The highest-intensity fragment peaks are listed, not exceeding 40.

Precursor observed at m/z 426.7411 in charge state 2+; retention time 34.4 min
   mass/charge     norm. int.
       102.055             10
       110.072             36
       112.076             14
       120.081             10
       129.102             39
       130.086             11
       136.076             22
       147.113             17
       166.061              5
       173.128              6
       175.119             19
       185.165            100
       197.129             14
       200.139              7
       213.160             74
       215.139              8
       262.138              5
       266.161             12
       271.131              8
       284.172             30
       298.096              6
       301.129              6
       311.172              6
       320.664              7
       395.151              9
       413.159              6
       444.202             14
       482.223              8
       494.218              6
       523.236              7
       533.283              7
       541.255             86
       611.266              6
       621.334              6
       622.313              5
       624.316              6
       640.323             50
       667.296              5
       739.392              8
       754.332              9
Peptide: LVVPC(+57.02)HK
Certainty: 99%
Formula: C38H65N11O9S | Calculated monoisotopic mass: 851.4687 Da | Precursor mass error: -1.3 ppm | Backbone bonds with an ion: 6 of 6 | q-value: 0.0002 | Neutral mass: 851.468 Da | Residues whose order the peaks leave open: none
Matched peaks: a2 (185.165), y4 (541.255), b2 (213.160), y5 (640.323), y1-H2O (129.102), imm. H (110.072), y2 (284.172), y1 (147.113), y3 (444.202), VP internal (197.129), y2-H2O (266.161), y1-NH3 (130.086), PC(+57.02)H internal (395.151), y6 (739.392), y4++ (271.131), y5++ (320.664), VPC(+57.02)H internal (494.218), C(+57.02)H internal (298.096)

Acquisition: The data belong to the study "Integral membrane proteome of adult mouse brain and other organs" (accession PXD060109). The sample analysed here came from Mus musculus. Sample details: genotype: wild type; material: forebrain; extract: integral membrane fraction (carbonate-extracted); time: adult. Peptides were generated by digestion with trypsin.